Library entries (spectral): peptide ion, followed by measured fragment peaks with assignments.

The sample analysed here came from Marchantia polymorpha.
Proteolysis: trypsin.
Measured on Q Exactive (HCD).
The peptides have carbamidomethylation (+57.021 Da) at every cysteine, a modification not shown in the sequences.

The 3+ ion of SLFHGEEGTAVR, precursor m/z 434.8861
101.071 [0.02]
102.055 [0.14] <immonium E>
104.053 [0.07]
110.072 [0.32] <immonium H>
112.087 [0.03] <immonium R-NH3>
113.071 [0.02]
115.087 [0.02]
116.071 [0.02]
119.050 [0.03]
120.081 [0.24] <immonium F>
127.112 [0.03]
128.108 [0.06]
129.103 [0.26]
130.050 [0.02]
130.087 [0.04]
131.082 [0.03] <int(GT-CO)>
132.102 [0.03]
136.076 [0.06]
138.066 [0.02]
141.066 [0.03] <int(GT-H2O)>
143.118 [0.08] <int(AV-CO)>
145.097 [0.02] <int(TA-CO)>
147.113 [0.09]
156.077 [0.02]
158.093 [0.04] <y1-NH3>
159.076 [0.04] <int(GT)>
166.062 [0.10]
171.113 [0.03] <int(AV)>
173.093 [0.02] <int(TA)>
173.129 [1.00] <a2>
175.119 [0.26] <y1>
187.072 [0.03] <int(GE)>
187.144 [0.09]
195.089 [0.05] <int(HG)>
197.129 [0.02]
199.182 [0.07]
201.124 [0.13] <b2>
201.149 [0.07]
212.121 [0.03]
215.142 [0.05]
215.176 [0.25]
216.099 [0.02]
216.179 [0.26]
233.165 [0.02]
235.083 [0.04]
243.147 [0.04] <y5-H2O(2+)>
252.109 [0.04]
257.138 [0.12] <int(FH-CO)>
257.161 [0.02] <y2-NH3>
257.653 [0.02]
258.145 [0.02]
268.108 [0.11]
274.188 [0.12] <y2>
285.135 [0.40] <int(FH)>
288.203 [0.17]
306.120 [0.02]
323.518 [0.02]
324.134 [0.02]
328.199 [0.02] <y3-NH3>
329.189 [0.02]
331.685 [0.03]
342.157 [0.04] <int(FHG)>
345.225 [0.24] <y3>
386.259 [0.12]
396.523 [0.02]
398.219 [0.02] <int(LFH)>
403.231 [0.07]
407.268 [0.02]
423.189 [0.04]
425.224 [0.05]
428.528 [0.02]
443.203 [0.02]
446.273 [0.08] <y4>
460.223 [0.03]
469.228 [0.14] <y9-H2O(2+)>
471.203 [0.04]
478.234 [0.19] <y9(2+)>
485.286 [0.05] <y5-H2O>
494.300 [0.03]
503.294 [0.16] <y5>
510.193 [0.02]
516.250 [0.03]
525.247 [0.06]
531.330 [0.04]
534.251 [0.12]
538.305 [0.04]
542.270 [0.02] <b5>
542.764 [0.05] <y10-H2O(2+)>
551.769 [0.06] <y10(2+)>
600.239 [0.02]
614.329 [0.05] <y6-H2O>
632.336 [0.05] <y6>
671.313 [0.04] <b6>
743.366 [0.02] <y7-H2O>
761.376 [0.04] <y7>
762.369 [0.03]
782.371 [0.02]
800.389 [0.13] <y8-H2O>
818.401 [0.27] <y8>
857.368 [0.02]
Confidence: 99%

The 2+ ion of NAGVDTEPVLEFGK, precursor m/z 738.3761
101.072 [0.07]
110.072 [0.06]
111.045 [0.05]
113.060 [0.08]
113.071 [0.04]
117.092 [0.04]
120.082 [0.08] <immonium F>
129.103 [0.40] <y1-H2O>
130.087 [0.04] <y1-NH3>
131.071 [0.08]
133.086 [0.87]
136.076 [0.07]
137.060 [0.04]
141.066 [0.15]
143.119 [0.08]
147.113 [0.11] <y1>
155.070 [0.05]
157.098 [0.08]
158.093 [0.50] <a2>
159.093 [0.04]
166.087 [0.04]
169.061 [0.09] <b2-NH3>
169.135 [0.07]
171.114 [0.05]
173.093 [0.05]
173.129 [0.15]
175.097 [0.06]
175.120 [0.08]
177.113 [0.23]
182.082 [0.04]
185.165 [0.31]
186.088 [1.00] <b2>
187.109 [0.05] <y2-NH3>
189.087 [0.04]
197.130 [0.06]
199.073 [0.04]
199.096 [0.04]
199.181 [0.04]
201.124 [0.06]
203.104 [0.05]
204.135 [0.11] <y2>
213.160 [0.18]
215.103 [0.04]
215.140 [0.04]
216.099 [0.04]
217.083 [0.04]
221.140 [0.06]
225.099 [0.04] <b3-H2O>
226.084 [0.05] <b3-NH3>
228.136 [0.05] <int(AGV)>
230.079 [0.05]
239.151 [0.07]
243.109 [0.59] <b3>
244.167 [0.05]
261.161 [0.07]
263.141 [0.07]
270.182 [0.21]
272.126 [0.04] <int(GVD)>
283.176 [0.07]
287.151 [0.05]
297.157 [0.06]
310.215 [0.04] <int(PVL)>
314.183 [0.12] <a4>
327.203 [0.04]
338.692 [0.04]
341.220 [0.41]
341.256 [0.12]
342.175 [0.09] <b4>
351.203 [0.20] <y3>
353.148 [0.05]
355.161 [0.04]
369.250 [0.04]
439.254 [0.08] <int(EPVL)>
462.239 [0.05] <y4-H2O>
480.247 [0.16] <y4>
536.277 [0.04]
554.285 [0.11]
586.326 [0.05] <int(PVLEF)>
593.329 [0.11] <y5>
616.414 [0.07]
632.332 [0.24]
655.326 [0.04]
681.858 [0.06]
728.325 [0.04]
729.406 [0.04]
762.442 [0.06]
784.364 [0.04]
789.452 [0.46] <y7>
891.488 [0.08]
918.489 [0.06] <y8>
976.493 [0.04]
988.498 [0.05]
1019.535 [0.17] <y9>
1107.568 [0.26]
1116.543 [0.04]
1134.571 [0.35] <y10>
1233.619 [0.06]
1263.657 [0.15]
1290.663 [0.16] <y12>
1291.644 [0.07]
Confidence: 99%

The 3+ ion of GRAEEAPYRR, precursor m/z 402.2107
100.051 [0.03]
101.071 [0.03]
102.056 [0.14] <immonium E>
104.053 [0.03]
112.088 [0.18] <immonium R-NH3>
113.071 [0.04]
115.087 [0.09]
116.071 [0.02]
127.087 [0.02]
129.102 [0.05]
129.113 [0.02] <immonium R>
130.050 [0.04]
140.082 [0.08]
152.082 [0.03]
155.082 [0.07]
158.092 [0.03] <y1-NH3>
167.056 [0.04]
169.097 [0.03] <int(AP)>
172.108 [0.04]
173.094 [0.07] <int(AE-CO)>
173.114 [0.02]
173.129 [0.47]
175.119 [0.45] <y1>
180.077 [0.03]
197.104 [0.20] <b2-NH3>
201.087 [0.07] <int(AE)>
201.124 [0.11]
214.130 [0.07] <b2>
225.043 [0.08]
231.098 [0.03] <int(EE-CO)>
239.095 [0.11]
241.083 [0.02] <int(EE-H2O)>
255.146 [0.02]
257.172 [0.02] <a3>
258.133 [0.04]
259.093 [0.02] <int(EE)>
263.124 [0.03] <b5-H2O(2+)>
266.156 [0.04]
268.140 [0.04] <b3-NH3>
272.130 [0.03] <b5(2+)>
274.171 [0.04]
284.646 [0.02]
285.139 [0.04]
285.168 [0.03] <b3>
287.659 [0.32] <y4-NH3(2+)>
293.650 [0.03]
295.104 [0.12]
296.173 [0.22] <y4(2+)>
299.062 [0.02]
312.167 [0.02]
313.115 [0.03]
314.194 [0.03] <y2-NH3>
323.178 [0.06] <y5-NH3(2+)>
329.193 [0.05]
331.650 [0.02]
331.691 [1.00] <y5(2+)>
331.733 [0.03]
363.521 [0.02]
377.529 [0.11]
382.529 [0.07]
386.215 [0.06] <a4>
387.206 [0.06] <y6-H2O(2+)>
388.203 [0.02]
390.533 [0.04]
390.864 [0.05]
394.211 [0.14]
396.211 [0.21] <y6(2+)>
396.539 [0.08] <precursor-NH3(3+)>
414.210 [0.25] <b4>
416.299 [0.03]
435.239 [0.04]
451.728 [0.02] <y7-H2O(2+)>
459.236 [0.02]
460.734 [0.11] <y7(2+)>
467.235 [0.02]
477.258 [0.15] <y3-NH3>
478.255 [0.02]
494.287 [0.02] <y3>
496.182 [0.02]
496.254 [0.45] <y8(2+)>
501.244 [0.04]
506.271 [0.03]
515.257 [0.15] <a5>
524.764 [0.21]
529.273 [0.04]
530.275 [0.04]
531.306 [0.03]
543.254 [0.63] <b5>
543.338 [0.02]
547.338 [0.03]
557.278 [0.03]
574.312 [0.30]
586.296 [0.09] <a6>
591.338 [0.07] <y4>
594.299 [0.04]
600.311 [0.12]
601.314 [0.31]
603.310 [0.04]
614.291 [0.17] <b6>
891.425 [0.03]
Confidence: 99%